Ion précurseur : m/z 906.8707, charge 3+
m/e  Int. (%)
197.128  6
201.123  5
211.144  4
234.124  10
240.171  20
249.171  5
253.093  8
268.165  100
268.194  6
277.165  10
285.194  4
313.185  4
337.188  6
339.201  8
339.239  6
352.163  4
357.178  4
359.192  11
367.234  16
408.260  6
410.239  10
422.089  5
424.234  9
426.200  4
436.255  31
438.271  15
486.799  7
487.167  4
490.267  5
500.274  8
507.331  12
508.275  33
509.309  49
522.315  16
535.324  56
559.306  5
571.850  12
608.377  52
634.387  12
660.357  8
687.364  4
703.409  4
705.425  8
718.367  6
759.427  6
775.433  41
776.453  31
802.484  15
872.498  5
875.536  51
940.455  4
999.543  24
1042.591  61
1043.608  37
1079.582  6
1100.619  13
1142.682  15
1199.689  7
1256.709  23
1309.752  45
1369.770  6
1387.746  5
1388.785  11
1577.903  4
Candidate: VPVAAAVPAVPAVPAVPAVPAVPAVPTYK
Estimated probability: 0.98
Could also be: none found
Mods: none
Molecular formula: C131H212N30O32
Monoisotopic mass: 2717.5884 Da
Mass error: +0.7 ppm
Intensity explained: 66%
Backbone bonds with an ion: 14 of 28
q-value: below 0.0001
Protein: Protein app1-like (LOC103511706, A0A1S3D6Q0)
Position in protein: 70-98
Protein's organism: Diaphorina citri
Measured neutral mass: 2717.590 Da
Residues whose order the peaks leave open: V1-P2, V3-A4, P11-A12, P14-V16, P17-V19, P20-V22, P23-V25, P26-K29
Annotation:
268.17  int(PVA)
1042.59  y10
535.32  int(PAVPAV)
608.38  b7
875.54  b10
509.31  b6
1309.75  y13
775.43  y7
1043.61  b12
508.28  y4
776.45  b9
436.26  int(PAVPA)
367.23  b4
1142.68  b13
438.27  b5
410.24  int(PVAAA)
705.43  b8
339.20  int(PVAA)
339.24  a4
197.13  b2
490.27  y4-H2O
313.19  int(VAAA)

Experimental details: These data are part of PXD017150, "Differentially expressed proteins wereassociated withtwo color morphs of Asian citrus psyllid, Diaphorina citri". Material from Diaphorina citri was analysed. Cleavage enzyme: trypsin. The instrument used was Q Exactive.